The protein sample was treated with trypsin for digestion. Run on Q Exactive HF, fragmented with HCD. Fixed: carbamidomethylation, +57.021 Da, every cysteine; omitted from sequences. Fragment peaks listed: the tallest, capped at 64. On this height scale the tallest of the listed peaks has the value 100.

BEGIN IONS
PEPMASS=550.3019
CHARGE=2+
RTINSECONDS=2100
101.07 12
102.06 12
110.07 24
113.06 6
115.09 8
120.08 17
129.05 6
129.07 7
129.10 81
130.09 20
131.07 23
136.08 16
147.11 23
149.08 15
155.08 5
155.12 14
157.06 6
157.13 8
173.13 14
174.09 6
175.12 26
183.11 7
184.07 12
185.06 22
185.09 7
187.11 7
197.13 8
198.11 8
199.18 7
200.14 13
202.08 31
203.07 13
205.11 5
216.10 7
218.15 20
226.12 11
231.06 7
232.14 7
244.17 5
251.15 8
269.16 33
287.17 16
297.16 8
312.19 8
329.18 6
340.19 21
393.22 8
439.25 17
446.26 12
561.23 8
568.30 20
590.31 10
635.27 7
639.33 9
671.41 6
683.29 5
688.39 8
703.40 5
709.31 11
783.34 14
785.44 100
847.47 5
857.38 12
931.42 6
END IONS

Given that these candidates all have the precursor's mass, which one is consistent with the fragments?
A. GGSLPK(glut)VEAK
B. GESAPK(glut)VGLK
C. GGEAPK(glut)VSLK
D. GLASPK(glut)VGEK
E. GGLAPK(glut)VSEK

Choice A, GGSLPK(glut)VEAK.

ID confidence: 0.90
Fragment ions: 785.44 y6, 129.10 y1-H2O, 202.08 b3, 147.11 y1, 568.30 int(PK(glut)VE), 218.15 y2, 130.09 y1-NH3, 439.25 int(PK(glut)V), 200.14 y2-H2O, 184.07 b3-H2O, 446.26 y4, 102.06 Imm-E, 639.33 int(PK(glut)VEA), 297.16 b4-H2O, 393.22 y6 2+, 688.39 y5, 329.18 y3-H2O, 174.09 a3